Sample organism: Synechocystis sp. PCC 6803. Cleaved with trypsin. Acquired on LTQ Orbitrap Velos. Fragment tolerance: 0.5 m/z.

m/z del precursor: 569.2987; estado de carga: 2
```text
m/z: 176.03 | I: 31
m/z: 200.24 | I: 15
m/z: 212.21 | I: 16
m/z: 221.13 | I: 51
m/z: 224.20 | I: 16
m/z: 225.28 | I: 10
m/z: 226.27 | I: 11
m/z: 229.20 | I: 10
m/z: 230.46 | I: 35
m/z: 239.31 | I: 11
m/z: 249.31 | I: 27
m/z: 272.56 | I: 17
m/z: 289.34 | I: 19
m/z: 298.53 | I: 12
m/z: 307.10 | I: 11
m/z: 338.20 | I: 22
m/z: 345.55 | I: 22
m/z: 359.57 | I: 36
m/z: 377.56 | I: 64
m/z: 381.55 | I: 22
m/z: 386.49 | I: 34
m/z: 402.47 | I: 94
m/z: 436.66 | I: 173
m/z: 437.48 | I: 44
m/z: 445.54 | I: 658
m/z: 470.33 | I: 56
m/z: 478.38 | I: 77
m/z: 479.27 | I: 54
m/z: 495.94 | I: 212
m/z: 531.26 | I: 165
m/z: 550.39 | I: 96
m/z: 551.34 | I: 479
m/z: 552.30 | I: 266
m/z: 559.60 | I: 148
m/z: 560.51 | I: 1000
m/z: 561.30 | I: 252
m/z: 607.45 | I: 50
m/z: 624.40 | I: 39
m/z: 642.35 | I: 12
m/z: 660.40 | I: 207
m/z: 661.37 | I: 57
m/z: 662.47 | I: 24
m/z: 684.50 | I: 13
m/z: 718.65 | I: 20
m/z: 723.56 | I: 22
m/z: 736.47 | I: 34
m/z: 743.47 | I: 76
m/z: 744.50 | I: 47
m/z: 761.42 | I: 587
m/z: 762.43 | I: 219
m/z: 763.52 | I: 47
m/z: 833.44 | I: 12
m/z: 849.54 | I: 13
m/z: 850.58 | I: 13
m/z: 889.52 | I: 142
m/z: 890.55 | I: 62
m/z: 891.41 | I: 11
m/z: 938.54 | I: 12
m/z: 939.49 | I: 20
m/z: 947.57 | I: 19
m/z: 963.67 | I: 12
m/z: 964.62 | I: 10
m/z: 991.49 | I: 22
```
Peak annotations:
y3+: 402.47
y4+: 531.26
y5+: 660.40
y6+: 761.42
y7+: 889.52
y7++: 445.54
y8++: 495.94
b2+: 249.31
b4+: 478.38
b5+: 607.45
b6+: 736.47
b7+: 849.54
y6-H2O+: 743.47
a2+: 221.13
p-H2O++: 560.51
y5+ isotope: 661.37
y6+ isotope: 762.43
y7+ isotope: 890.55
Assignment: FTKTEELNR
Chance of being right: 99%
Mods: none | Precursor error: +0.2 ppm | Matched intensity: 62% | Bonds covered: 7 of 8 | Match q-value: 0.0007 | Protein: Keratin, type I cytoskeletal 14 (KRT14, P02533) | Precursor neutral mass: 1136.583 Da | Residues the ladder does not order: N8-R9